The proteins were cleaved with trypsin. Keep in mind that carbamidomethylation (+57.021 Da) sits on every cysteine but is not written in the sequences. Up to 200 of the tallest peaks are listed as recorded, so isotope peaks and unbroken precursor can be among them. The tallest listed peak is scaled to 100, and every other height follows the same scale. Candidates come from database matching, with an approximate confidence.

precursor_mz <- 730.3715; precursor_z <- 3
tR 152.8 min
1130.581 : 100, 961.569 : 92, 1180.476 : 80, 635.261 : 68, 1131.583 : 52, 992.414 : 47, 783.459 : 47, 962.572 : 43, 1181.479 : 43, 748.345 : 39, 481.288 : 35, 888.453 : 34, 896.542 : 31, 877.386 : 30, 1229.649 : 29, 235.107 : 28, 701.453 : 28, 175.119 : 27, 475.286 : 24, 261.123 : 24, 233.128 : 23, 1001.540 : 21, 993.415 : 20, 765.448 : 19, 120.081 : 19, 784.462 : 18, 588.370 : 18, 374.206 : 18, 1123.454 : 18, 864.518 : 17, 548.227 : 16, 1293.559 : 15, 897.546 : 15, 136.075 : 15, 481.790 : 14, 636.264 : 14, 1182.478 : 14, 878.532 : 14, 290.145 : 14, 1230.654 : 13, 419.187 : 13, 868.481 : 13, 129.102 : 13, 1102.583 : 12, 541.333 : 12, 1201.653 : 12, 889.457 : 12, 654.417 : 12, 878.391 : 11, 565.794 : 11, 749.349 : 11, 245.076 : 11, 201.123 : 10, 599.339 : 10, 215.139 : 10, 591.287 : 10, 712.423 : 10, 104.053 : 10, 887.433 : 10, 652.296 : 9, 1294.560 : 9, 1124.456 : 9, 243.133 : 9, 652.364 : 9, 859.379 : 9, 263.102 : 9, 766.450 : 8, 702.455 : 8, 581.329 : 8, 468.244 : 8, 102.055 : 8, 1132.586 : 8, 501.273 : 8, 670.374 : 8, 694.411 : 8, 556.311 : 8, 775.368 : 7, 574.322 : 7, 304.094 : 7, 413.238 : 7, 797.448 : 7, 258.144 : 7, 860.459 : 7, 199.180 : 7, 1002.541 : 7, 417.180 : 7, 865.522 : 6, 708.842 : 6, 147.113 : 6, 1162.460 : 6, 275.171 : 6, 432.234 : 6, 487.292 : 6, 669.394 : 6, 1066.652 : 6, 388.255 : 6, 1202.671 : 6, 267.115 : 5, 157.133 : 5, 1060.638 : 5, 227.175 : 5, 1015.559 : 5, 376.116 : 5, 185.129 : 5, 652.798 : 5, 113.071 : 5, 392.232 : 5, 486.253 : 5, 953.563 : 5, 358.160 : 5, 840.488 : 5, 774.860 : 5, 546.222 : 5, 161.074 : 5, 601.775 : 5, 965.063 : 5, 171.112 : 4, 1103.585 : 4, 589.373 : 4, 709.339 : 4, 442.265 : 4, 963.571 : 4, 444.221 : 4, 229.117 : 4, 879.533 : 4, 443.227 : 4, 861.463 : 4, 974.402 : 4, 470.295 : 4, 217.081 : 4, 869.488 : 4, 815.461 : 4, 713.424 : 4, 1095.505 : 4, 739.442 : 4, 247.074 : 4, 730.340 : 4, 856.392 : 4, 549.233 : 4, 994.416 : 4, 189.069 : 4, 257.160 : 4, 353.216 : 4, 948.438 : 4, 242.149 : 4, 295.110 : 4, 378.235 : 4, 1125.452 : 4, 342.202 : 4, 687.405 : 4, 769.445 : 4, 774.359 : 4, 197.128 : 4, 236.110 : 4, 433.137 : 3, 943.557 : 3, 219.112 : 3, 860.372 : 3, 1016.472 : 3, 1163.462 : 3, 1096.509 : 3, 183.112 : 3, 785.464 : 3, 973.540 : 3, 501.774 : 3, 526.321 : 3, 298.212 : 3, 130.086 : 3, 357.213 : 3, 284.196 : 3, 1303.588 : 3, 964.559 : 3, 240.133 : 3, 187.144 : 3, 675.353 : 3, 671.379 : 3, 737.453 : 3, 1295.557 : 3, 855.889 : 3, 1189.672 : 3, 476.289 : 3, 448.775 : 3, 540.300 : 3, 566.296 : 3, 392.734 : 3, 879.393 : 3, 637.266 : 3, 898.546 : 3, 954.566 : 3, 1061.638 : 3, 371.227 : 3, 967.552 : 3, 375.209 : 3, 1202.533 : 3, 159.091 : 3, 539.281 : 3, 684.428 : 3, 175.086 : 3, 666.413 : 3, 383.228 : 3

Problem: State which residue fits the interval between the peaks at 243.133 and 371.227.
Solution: For a gap of 128.094, the match is lysine (K), with residue mass 128.095.

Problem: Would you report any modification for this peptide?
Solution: No reportable modification.

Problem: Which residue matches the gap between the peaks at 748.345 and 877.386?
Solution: Observed difference: 129.041. Matching residue: glutamate (E). Residue mass: 129.043.

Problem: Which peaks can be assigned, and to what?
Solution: 102.055 = a1; 104.053 = imm. M; 175.119 = y1; 215.139 = a2; 243.133 = b2; 284.196 = int. ILG; 290.145 = y2; 298.212 = int. IIA; 304.094 = int. GMD; 342.202 = int. DII; 353.216 = b3-H2O; 357.213 = int. LKD; 358.160 = int. DEL; 371.227 = b3; 376.116 = int. MDE; 383.228 = b7-H2O^2+; 392.232 = b7^2+; 392.734 = b7^2+ 13C; 413.238 = int. DIIA; 417.180 = int. LGMD; 419.187 = y3; 433.137 = int. GMDE; 448.775 = b8^2+; 468.244 = b4-H2O; 470.295 = int. LKDI; 486.253 = b4; 548.227 = y4; 549.233 = y4 13C; 581.329 = b5-H2O; 599.339 = b5; 635.261 = y5; 636.264 = y5 13C; 637.266 = y5 13C2; 684.428 = a6; 694.411 = b6-H2O; 712.423 = b6; 713.424 = b6 13C; 748.345 = y6; 749.349 = y6 13C; 765.448 = b7-H2O; 766.450 = b7-H2O 13C; 783.459 = b7; 784.462 = b7 13C; 785.464 = b7 13C2; 859.379 = y7-H2O; 877.386 = y7; 878.391 = y7 13C; 878.532 = b8-H2O; 879.393 = y7 13C2; 879.533 = b8-H2O 13C; 896.542 = b8; 897.546 = b8 13C; 898.546 = b8 13C2; 974.402 = y8-H2O; 992.414 = y8; 993.415 = y8 13C; 994.416 = y8 13C2; 1066.652 = b10; 1123.454 = y9; 1124.456 = y9 13C; 1125.452 = y9 13C2; 1162.460 = y10-H2O; 1163.462 = y10-H2O 13C; 1180.476 = y10; 1181.479 = y10 13C; 1182.478 = y10 13C2; 1293.559 = y11; 1294.560 = y11 13C; 1295.557 = y11 13C2

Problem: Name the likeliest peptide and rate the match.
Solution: ELKDIIAILGMDELSEEDR 99%

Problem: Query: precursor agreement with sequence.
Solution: A theoretical m/z of 730.3717 puts the error at -0.3 ppm.

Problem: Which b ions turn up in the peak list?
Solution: b2, b3, b4, b5, b6, b7, b8 and b10.

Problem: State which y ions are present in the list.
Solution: y1, y2, y3, y4, y5, y6, y7, y8, y9, y10 and y11.